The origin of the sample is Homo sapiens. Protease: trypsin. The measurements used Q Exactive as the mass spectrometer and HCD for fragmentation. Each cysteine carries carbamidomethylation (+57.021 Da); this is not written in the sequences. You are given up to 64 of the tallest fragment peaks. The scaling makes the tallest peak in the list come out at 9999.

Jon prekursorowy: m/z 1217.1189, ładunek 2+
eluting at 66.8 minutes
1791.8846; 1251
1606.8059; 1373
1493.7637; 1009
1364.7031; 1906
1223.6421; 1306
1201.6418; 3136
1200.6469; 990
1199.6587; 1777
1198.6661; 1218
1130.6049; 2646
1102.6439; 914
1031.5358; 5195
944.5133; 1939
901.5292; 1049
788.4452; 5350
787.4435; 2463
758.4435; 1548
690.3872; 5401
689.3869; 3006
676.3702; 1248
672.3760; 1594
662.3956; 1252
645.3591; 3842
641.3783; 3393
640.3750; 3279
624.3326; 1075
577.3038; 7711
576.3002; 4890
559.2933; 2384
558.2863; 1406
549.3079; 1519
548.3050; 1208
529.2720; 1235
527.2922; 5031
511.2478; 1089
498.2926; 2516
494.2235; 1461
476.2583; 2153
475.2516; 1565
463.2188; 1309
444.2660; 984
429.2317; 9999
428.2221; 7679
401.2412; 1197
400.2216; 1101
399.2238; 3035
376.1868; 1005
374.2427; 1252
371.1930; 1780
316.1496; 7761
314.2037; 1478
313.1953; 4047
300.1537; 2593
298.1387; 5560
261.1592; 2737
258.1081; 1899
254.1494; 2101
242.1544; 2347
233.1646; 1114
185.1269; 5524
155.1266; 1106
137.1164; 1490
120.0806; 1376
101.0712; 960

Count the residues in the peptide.
Number of residues: 22.

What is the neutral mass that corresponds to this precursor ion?
2432.223 Da, calculated as (m/z − 1.00728) × 2.

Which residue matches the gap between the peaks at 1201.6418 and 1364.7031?
Difference 163.0613, in line with tyrosine (Y) (residue mass 163.0633).

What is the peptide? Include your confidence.
1. GTIQELGQNQYAVSGEIFVVDR[+10.0083] [99%]

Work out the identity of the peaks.
| m/z | ion |
|---|---|
| 101.0712 | Q immonium |
| 120.0806 | F immonium |
| 185.1269 | y1 |
| 254.1494 | b3-H2O |
| 300.1537 | y2 |
| 371.1930 | int. IQE |
| 399.2238 | y3 |
| 400.2216 | b4 |
| 498.2926 | y4 |
| 511.2478 | b5-H2O |
| 624.3326 | b6-H2O |
| 645.3591 | y5 |
| 758.4435 | y6 |
| 944.5133 | y8 |
| 1031.5358 | y9 |
| 1130.6049 | y10 |
| 1201.6418 | y11 |
| 1364.7031 | y12 |
| 1606.8059 | y14 |
| 1791.8846 | y16 |

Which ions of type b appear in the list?
b4.

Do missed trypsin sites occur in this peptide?
Count: 0.

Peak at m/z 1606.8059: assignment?
m/z 1606.8059 is labelled y14, which refers to the last 14 residues (NQYAVSGEIFVVDR), charge 1+.